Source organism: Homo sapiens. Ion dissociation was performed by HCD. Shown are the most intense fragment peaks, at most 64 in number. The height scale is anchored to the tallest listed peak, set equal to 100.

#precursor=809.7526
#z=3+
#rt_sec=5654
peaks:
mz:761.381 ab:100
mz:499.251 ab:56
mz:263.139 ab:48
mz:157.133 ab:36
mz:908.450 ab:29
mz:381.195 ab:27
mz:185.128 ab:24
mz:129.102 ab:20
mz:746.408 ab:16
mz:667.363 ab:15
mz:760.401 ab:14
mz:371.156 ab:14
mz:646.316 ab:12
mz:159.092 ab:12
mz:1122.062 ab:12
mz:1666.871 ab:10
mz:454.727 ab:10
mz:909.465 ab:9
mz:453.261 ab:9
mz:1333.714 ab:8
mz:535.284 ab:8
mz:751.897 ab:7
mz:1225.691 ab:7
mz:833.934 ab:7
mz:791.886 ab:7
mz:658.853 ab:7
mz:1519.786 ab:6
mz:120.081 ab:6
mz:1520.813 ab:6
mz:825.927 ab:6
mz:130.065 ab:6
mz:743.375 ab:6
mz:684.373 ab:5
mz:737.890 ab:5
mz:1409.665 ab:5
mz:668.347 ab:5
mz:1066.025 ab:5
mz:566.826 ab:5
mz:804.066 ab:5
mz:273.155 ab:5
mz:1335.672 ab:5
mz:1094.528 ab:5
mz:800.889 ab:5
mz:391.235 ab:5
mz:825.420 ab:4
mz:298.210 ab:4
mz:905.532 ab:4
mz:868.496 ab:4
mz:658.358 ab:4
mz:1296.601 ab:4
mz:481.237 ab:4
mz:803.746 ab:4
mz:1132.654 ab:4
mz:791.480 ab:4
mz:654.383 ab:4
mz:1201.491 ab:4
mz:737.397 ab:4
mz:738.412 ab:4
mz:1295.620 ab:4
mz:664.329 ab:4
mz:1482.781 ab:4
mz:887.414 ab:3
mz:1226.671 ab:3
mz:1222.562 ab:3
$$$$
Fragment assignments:
120.081	imm. F
157.133	a2
159.092	imm. W
185.128	b2
263.139	y2
273.155	internal GSK
298.210	b3
371.156	internal PEGS
381.195	y7^2
391.235	y3
453.261	b8^2
454.727	y8^2
499.251	internal PEGSK
535.284	y5
566.826	b10^2
646.316	y6-H2O
658.358	b12-H2O^2
658.853	b12-NH3^2
664.329	y6
667.363	b12^2
743.375	y7-H2O
751.897	b13-NH3^2
760.401	b13^2
761.381	y7
791.480	b7
803.746	parent-H2O^3
804.066	parent-NH3^3
825.420	b14-NH3^2
825.927	b14-NH3^2 isotope
833.934	b14^2
887.414	y15^2
905.532	b8
908.450	y8
1094.528	y9
1122.062	y19^2
1132.654	b10
1295.620	y11
1333.714	b12
1409.665	y12
1519.786	b13
1666.871	b14
Call: AILDKLHNLNSNWFPEGSKPF, 99%
Modified residues: none
Formula: C113H167N29O31
Calculated monoisotopic mass: 2426.2383 Da
Error: -1.0 ppm
Matched intensity: 80%
Measured neutral mass: 2426.236 Da